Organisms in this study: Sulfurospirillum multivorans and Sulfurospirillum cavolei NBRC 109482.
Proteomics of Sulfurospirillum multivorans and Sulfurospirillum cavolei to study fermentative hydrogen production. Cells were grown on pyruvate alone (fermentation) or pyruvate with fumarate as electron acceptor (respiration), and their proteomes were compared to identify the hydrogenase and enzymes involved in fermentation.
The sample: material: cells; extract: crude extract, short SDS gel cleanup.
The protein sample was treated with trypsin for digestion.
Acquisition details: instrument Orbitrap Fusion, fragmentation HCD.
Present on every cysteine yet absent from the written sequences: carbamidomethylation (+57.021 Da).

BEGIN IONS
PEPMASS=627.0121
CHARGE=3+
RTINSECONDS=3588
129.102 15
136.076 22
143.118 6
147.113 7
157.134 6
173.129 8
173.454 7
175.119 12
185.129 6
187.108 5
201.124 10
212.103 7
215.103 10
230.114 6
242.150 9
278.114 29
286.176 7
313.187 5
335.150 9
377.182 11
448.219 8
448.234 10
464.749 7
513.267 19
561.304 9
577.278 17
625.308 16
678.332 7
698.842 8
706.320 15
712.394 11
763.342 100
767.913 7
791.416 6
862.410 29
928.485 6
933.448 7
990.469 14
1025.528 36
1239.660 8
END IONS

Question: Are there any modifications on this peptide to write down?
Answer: None.

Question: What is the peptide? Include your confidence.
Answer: VDIQAITLPHLSESVEK
ID confidence: 99%

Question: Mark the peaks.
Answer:
129.10 y1-18
147.11 y1
187.11 a2
215.10 b2
286.18 internal AIT
313.19 internal IQA
513.27 y9^2+
678.33 y6
712.39 y13^2+
767.91 y14-17^2+
791.42 y7
1025.53 y9
1239.66 y11
Looks chimeric with: YNVAIVGATGAVGEELCR/3 at m/z 626.99, with y1 175.12, b2 278.11, y2 335.15, b3 377.18, b4 448.22, y3 448.23, b5 561.30, y4 577.28, y5 706.32, y6 763.34, y7 862.41, y8 933.45, y9 990.47